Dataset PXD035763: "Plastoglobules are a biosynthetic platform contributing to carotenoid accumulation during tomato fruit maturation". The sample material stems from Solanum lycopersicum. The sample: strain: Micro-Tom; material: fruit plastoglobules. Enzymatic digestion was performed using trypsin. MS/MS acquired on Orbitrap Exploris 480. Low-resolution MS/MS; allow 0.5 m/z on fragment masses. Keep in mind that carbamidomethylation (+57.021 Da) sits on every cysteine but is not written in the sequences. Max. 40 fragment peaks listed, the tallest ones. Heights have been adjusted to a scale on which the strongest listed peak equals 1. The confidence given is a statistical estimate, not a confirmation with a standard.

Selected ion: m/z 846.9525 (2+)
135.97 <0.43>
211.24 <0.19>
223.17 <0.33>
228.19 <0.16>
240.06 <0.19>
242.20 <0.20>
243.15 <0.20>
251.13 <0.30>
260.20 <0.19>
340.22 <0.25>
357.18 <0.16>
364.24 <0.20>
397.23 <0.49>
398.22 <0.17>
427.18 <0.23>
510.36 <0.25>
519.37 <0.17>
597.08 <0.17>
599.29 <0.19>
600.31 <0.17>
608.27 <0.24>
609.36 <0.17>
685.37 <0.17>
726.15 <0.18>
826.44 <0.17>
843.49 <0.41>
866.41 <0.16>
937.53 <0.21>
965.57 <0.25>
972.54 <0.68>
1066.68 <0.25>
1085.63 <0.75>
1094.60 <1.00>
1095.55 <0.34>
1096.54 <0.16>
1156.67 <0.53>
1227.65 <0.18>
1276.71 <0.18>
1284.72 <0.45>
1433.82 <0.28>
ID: YSGTGAAIEYAVLHLK
How sure: confident
Runners-up: none found
Modified residues: none
Monoisotopic mass: 1691.8883 Da
Precursor mass error: +1.3 ppm
Backbone bonds with an ion: 11 of 15
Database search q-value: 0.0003
Fragment matches:
- a2, 223.17
- y2-H2O, 242.20
- y2-NH3, 243.15
- b2, 251.13
- y2, 260.20
- y3, 397.23
- y3 M+1, 398.22
- y4, 510.36
- b7, 608.27
- y5, 609.36
- y7-NH3, 826.44
- y7, 843.49
- y8, 972.54
- y9, 1085.63
- y10, 1156.67
- y11, 1227.65
- y12, 1284.72
- b14, 1433.82